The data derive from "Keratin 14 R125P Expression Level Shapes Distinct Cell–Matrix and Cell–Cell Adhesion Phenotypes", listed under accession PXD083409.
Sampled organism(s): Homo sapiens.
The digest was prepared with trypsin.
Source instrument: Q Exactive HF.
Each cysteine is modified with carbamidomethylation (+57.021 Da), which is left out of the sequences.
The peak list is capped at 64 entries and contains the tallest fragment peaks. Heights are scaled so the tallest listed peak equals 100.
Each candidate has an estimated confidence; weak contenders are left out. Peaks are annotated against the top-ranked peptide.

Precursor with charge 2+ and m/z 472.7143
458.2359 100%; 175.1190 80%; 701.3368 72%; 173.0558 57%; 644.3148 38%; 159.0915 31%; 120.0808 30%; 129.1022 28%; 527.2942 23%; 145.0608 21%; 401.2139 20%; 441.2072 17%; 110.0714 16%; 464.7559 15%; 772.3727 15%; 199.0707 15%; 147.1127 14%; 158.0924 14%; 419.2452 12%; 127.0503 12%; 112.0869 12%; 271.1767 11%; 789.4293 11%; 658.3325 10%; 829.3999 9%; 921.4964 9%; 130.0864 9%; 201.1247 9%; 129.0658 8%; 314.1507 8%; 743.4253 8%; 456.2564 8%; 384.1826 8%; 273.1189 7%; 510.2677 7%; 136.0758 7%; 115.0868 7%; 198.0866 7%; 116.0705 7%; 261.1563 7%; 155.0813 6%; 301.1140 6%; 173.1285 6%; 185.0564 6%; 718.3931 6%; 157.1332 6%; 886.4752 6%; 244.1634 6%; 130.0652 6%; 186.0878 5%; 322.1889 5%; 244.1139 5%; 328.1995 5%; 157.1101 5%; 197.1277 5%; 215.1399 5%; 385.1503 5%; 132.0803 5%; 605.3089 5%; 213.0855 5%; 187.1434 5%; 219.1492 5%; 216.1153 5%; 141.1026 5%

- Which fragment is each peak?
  {"175.1190": "y1", "401.2139": "y3", "458.2359": "y4", "644.3148": "y5", "701.3368": "y6", "772.3727": "y7", "829.3999": "y8", "173.0558": "b2", "301.1140": "b4", "157.1101": "y1-H2O", "158.0924": "y1-NH3", "441.2072": "y4-NH3", "314.1507": "y5-NH3++", "145.0608": "a2", "273.1189": "a4", "129.0658": "int GA", "155.0813": "int GP", "186.0878": "int GAG", "112.0869": "Imm-R-NH3", "159.0915": "Imm-W"}

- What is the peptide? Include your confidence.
  N(deam)GAGWGPER, very high

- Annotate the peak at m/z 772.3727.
  Assignment for m/z 772.3727: y7, i.e. the last 7 residues (AGWGPER), charge 1+.

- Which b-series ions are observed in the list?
  b2 and b4.

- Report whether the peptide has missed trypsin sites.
  Zero missed sites.

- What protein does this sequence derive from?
  Integrin beta-4 (ITGB4, P16144), residues 1302 to 1310.